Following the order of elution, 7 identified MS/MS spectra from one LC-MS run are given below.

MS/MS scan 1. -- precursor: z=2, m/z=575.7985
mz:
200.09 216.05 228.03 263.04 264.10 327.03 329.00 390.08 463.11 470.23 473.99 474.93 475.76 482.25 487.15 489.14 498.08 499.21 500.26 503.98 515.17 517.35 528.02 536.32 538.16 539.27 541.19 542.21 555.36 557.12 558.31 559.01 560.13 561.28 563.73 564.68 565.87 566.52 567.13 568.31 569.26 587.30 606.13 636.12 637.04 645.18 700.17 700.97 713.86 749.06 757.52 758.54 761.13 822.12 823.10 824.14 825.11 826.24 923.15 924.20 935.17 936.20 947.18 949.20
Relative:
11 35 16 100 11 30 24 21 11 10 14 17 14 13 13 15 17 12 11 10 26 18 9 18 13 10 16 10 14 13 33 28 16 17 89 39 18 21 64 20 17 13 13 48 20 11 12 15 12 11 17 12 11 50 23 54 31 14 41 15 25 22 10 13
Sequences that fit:
- TNLWFVGEGK [90%]
- TNLWFIGDGK [10%]
Different peptides fit this precursor.
Mods: none; Calculated mass: 1149.5819 Da; Backbone bonds with an ion: 6 of 9
Peaks accounted for, taking the likeliest candidate: 216.05 -> b2 | 329.00 -> b3 | 390.08 -> y4 | 487.15 -> a4 | 489.14 -> y5 | 498.08 -> b4-NH3 | 515.17 -> b4 | 566.52 -> precursor-H2O²⁺ | 636.12 -> y6 | 637.04 -> y6 13C | 645.18 -> b5-NH3 | 761.13 -> b6 | 822.12 -> y7 | 823.10 -> y7 13C | 935.17 -> y8 | 947.18 -> b8

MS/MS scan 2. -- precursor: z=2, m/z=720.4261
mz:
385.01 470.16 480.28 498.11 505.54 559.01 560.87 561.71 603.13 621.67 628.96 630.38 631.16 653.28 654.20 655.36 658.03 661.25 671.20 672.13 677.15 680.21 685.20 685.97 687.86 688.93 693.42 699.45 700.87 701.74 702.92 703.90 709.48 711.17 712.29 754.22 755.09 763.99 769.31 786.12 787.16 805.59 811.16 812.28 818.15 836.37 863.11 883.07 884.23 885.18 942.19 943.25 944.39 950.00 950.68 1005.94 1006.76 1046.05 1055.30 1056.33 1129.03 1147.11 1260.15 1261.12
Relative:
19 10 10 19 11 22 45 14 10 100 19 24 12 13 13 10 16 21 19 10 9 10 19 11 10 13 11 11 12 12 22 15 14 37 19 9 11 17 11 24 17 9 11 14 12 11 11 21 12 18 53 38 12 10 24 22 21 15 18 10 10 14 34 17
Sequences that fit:
- ISALIGVDPVAGLSK [90%]
Mods: none; Calculated mass: 1438.8395 Da; Backbone bonds with an ion: 5 of 14
Peaks accounted for: 385.01 -> b4 | 470.16 -> a5 | 498.11 -> b5 | 654.20 -> b7 | 671.20 -> y7 | 672.13 -> y7 13C | 711.17 -> precursor-H2O²⁺ | 786.12 -> y8 | 885.18 -> y9 | 942.19 -> y10 | 943.25 -> y10 13C | 1055.30 -> y11 | 1056.33 -> y11 13C

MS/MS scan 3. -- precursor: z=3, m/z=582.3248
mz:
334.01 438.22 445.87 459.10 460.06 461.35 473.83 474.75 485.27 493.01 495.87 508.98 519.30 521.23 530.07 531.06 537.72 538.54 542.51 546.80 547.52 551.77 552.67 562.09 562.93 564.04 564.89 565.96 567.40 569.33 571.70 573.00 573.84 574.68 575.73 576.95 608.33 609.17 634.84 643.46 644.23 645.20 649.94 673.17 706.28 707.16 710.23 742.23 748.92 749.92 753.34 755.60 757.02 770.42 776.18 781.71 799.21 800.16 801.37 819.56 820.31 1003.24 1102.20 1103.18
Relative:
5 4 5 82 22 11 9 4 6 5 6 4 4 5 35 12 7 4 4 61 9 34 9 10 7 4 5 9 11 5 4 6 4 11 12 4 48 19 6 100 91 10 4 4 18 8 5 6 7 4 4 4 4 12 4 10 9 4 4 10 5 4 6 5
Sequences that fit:
- YGLPPSFLAGVLAPSQK [99%]
Mods: none; Calculated mass: 1743.9560 Da; Backbone bonds with an ion: 8 of 16
Peaks accounted for: 334.01 -> b3 | 438.22 -> b8²⁺ | 459.10 -> y4 | 460.06 -> y4 13C | 473.83 -> b9²⁺ | 530.07 -> y5 | 531.06 -> y5 13C | 551.77 -> b11²⁺ | 565.96 -> y11²⁺ | 608.33 -> b12²⁺ | 643.46 -> y6 or b13²⁺ | 706.28 -> y14²⁺ | 742.23 -> y7 | 799.21 -> y8 | 800.16 -> y8 13C | 1003.24 -> b10

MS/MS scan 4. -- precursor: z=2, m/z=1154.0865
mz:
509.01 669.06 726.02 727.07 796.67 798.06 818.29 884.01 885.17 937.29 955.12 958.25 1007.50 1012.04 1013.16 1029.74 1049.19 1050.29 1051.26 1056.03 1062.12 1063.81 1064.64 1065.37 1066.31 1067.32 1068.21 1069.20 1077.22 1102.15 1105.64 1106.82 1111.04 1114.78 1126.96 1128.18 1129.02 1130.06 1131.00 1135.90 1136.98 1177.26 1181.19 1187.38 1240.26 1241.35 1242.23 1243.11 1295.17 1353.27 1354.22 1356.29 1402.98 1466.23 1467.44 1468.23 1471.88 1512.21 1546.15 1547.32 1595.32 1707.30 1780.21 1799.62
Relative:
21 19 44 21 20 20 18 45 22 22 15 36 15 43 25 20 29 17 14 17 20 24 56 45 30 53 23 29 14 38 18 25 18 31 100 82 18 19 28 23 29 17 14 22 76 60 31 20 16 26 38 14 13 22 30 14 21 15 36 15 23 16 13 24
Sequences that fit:
- LAEGGTAIQLILDQSAGC[Carbamidomethyl]GFASK [90%]
Mods: carbamidomethylation on C18; Calculated mass: 2306.1576 Da; Backbone bonds with an ion: 8 of 22
Peaks accounted for: 509.01 -> y5 | 669.06 -> y6 | 726.02 -> y7 | 727.07 -> y7 13C | 798.06 -> y15²⁺ | 884.01 -> y9 | 885.17 -> y9 13C | 937.29 -> b10-NH3 | 1012.04 -> y10 | 1013.16 -> y10 13C | 1067.32 -> b11 | 1068.21 -> b11 13C | 1240.26 -> y12 | 1241.35 -> y12 13C | 1353.27 -> y13

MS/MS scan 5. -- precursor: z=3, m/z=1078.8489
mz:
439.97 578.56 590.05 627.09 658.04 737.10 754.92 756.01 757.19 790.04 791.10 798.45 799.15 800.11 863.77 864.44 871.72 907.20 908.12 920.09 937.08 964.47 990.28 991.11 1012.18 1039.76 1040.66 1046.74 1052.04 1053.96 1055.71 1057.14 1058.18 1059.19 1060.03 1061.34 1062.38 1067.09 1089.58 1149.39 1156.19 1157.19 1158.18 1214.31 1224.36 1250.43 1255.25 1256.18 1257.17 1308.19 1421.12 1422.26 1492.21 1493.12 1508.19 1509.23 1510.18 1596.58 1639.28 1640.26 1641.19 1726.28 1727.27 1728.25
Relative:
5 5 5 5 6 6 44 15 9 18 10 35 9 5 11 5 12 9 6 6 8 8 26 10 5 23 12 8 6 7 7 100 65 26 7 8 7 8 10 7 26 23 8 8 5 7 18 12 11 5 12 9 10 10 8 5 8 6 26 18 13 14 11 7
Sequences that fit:
- NVDNFFAENEQLAFSPGVVVPGIYYSDDK [99%]
Mods: none; Calculated mass: 3233.5193 Da; Backbone bonds with an ion: 13 of 28
Peaks accounted for: 578.56 -> y10²⁺ | 590.05 -> b5 | 627.09 -> y5 | 737.10 -> b6 | 754.92 -> y14²⁺ | 790.04 -> y6 | 791.10 -> y6 13C | 798.45 -> y15²⁺ | 863.77 -> b15²⁺ | 871.72 -> y16²⁺ | 907.20 -> y17²⁺ | 920.09 -> b8-NH3 | 937.08 -> b8 | 990.28 -> b18²⁺ | 1039.76 -> b19²⁺ | 1057.14 -> y9 | 1058.18 -> y9 13C | 1089.58 -> b20²⁺ | 1149.39 -> y21²⁺ | 1156.19 -> y10 | 1157.19 -> y10 13C | 1255.25 -> y11 | 1256.18 -> y11 13C | 1308.19 -> b11 | 1492.21 -> b13 | 1493.12 -> b13 13C | 1639.28 -> b14 | 1640.26 -> b14 13C | 1726.28 -> b15 | 1727.27 -> b15 13C

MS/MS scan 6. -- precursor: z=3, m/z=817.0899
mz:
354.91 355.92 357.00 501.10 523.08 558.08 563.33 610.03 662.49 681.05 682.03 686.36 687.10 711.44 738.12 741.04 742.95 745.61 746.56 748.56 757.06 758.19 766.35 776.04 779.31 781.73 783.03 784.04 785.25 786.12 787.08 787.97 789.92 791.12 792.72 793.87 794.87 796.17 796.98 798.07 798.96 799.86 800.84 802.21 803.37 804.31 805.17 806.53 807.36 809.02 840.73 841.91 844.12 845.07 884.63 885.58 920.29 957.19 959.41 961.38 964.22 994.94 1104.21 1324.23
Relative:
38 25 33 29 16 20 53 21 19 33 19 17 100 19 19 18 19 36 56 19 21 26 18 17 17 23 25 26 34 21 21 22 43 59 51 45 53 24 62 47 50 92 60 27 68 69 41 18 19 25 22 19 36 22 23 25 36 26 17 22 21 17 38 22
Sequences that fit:
- EILDMLDHPFLPALYASFQTK [90%]
Mods: none; Calculated mass: 2448.2399 Da; Backbone bonds with an ion: 6 of 20
Peaks accounted for: 523.08 -> y4 | 563.33 -> y10²⁺ | 711.44 -> b12²⁺ | 738.12 -> b13-H2O²⁺ | 803.37 -> b14²⁺ | 844.12 -> y7 | 845.07 -> y7 13C | 920.29 -> b16²⁺ | 964.22 -> b17²⁺ | 1104.21 -> y19²⁺

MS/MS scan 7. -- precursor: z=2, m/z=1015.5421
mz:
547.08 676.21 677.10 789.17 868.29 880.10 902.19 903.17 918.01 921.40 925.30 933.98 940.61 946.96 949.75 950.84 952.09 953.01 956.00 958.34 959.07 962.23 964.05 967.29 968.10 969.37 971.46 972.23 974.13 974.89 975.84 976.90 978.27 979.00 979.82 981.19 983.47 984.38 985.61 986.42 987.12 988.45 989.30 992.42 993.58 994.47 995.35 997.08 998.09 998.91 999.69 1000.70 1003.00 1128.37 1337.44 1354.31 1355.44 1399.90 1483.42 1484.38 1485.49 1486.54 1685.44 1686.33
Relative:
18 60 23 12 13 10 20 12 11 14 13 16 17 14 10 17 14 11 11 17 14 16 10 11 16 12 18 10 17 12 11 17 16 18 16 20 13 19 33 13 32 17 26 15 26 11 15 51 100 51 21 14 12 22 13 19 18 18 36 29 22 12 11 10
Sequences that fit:
- TSGVSDPEELLLIMIDAVK [90%]
Mods: none; Calculated mass: 2029.0653 Da; Backbone bonds with an ion: 4 of 18
Peaks accounted for: 547.08 -> b6 | 676.21 -> y6 | 677.10 -> y6 13C | 789.17 -> y7 | 902.19 -> b9 or y8 | 921.40 -> y17²⁺ | 997.08 -> b10-H2O | 1128.37 -> y10 or b11 | 1354.31 -> b13 | 1355.44 -> b13 13C | 1483.42 -> y13 | 1484.38 -> y13 13C

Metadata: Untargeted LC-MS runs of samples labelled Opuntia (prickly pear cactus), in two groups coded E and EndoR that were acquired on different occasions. Protease: trypsin. Precursors were fragmented using CID. Fragments were measured at unit resolution, so match them within 0.5 m/z.